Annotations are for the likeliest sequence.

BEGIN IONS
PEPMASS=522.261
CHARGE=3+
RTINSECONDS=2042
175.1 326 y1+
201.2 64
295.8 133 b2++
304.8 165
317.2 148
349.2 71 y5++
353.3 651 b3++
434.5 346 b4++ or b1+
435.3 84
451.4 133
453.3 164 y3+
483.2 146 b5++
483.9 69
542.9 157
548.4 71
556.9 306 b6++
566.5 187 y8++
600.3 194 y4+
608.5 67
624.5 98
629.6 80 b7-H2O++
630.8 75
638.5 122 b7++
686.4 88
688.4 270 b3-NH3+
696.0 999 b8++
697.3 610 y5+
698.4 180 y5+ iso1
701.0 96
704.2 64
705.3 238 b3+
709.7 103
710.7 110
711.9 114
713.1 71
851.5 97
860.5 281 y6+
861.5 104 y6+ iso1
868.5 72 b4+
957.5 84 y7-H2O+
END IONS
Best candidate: (itraq8)-ERDYPFYDR - confident
Modified residues: an iTRAQ 8-plex tag on the N-terminus
Monoisotopic mass: 1563.7625 Da
Matched intensity: 75%
Cleavages seen: 8 of 8
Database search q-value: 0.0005
Neutral mass: 1563.761 Da
Residues whose order the peaks leave open: none

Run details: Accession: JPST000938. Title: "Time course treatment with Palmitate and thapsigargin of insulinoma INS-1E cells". The analysed material came from Rattus rattus. Recorded for this sample: material: INS-1E insulinoma cells; strain: INS-1E. Proteins were proteolysed with trypsin. Fragmentation by CID; spectra measured on LTQ Orbitrap Velos. Fragment tolerance: 0.5 m/z.